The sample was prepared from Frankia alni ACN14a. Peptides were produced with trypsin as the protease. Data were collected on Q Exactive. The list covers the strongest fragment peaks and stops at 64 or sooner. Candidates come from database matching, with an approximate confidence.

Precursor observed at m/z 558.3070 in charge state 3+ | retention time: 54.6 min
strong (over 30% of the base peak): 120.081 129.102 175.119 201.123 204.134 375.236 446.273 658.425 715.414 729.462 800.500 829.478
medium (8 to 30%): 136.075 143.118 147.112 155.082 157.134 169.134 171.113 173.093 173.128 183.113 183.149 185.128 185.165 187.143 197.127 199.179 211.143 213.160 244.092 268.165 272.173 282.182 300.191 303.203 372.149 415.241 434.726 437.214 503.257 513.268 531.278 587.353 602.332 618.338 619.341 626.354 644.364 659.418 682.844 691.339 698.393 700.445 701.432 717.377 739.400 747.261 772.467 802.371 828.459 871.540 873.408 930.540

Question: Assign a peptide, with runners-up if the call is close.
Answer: ISVMGGEQAAAVLATVR
Probability correct: 0.99

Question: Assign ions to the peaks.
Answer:
173.128	a2
175.119	y1
183.113	b2-H2O
201.123	b2
244.092	internal GGE
282.182	b3-H2O
300.191	b3
372.149	internal GGEQ
375.236	y3
446.273	y4
658.425	y6
729.462	y7
800.500	y8
802.371	b8
871.540	y9
873.408	b9

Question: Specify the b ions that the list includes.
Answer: b2, b3, b8 and b9.